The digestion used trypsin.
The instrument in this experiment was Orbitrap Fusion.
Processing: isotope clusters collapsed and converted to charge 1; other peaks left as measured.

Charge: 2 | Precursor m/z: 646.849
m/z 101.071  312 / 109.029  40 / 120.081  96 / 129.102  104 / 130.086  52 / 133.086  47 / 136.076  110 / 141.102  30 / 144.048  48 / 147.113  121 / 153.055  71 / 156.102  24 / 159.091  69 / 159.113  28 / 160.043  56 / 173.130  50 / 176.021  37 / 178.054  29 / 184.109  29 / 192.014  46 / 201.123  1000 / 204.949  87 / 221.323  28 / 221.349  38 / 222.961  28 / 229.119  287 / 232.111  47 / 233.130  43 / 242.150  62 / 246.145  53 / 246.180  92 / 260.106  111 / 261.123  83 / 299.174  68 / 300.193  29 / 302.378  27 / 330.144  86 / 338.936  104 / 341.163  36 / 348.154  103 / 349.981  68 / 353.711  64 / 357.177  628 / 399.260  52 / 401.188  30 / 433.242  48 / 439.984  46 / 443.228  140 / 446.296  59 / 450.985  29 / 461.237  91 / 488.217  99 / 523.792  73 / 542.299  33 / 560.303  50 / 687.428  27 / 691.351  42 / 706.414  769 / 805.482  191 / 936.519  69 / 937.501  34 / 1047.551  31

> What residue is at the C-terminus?
Lysine, symbol K.

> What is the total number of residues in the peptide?
Residues: 11.

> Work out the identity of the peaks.
147.11 y1 +K | 246.18 y2 +V | 446.30 y4 +SI | 706.41 y6 +PY | 353.71 y6^2 | 805.48 y7 +V | 936.52 y8 +M | 229.12 b2 +DI | 357.18 b3 +Q | 488.22 b4 +M | 129.10 y1-H2O | 130.09 y1-NH3 | 1047.55 y9-NH3 | 523.79 y9-H2O^2 | 201.12 a2 | 232.11 internal-QM-CO | 233.13 internal-PY-CO | 242.15 internal-IQ | 260.11 internal-QM | 261.12 internal-PY | 300.19 internal-SIV | 330.14 internal-PYS-H2O | 348.15 internal-PYS | 461.24 internal-PYSI | 101.07 immonium Q | 136.08 immonium Y

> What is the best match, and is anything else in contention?
DIQMVPYSIVK [very high, 99%]

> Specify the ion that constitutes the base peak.
m/z 201.123 = a2; the first 2 residues (DI), charge 1+, minus CO.

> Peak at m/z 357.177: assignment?
m/z 357.177 is identified as b3, representing the first 3 residues (DIQ), charge 1+.

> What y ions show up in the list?
y1, y2, y4, y6, y7 and y8.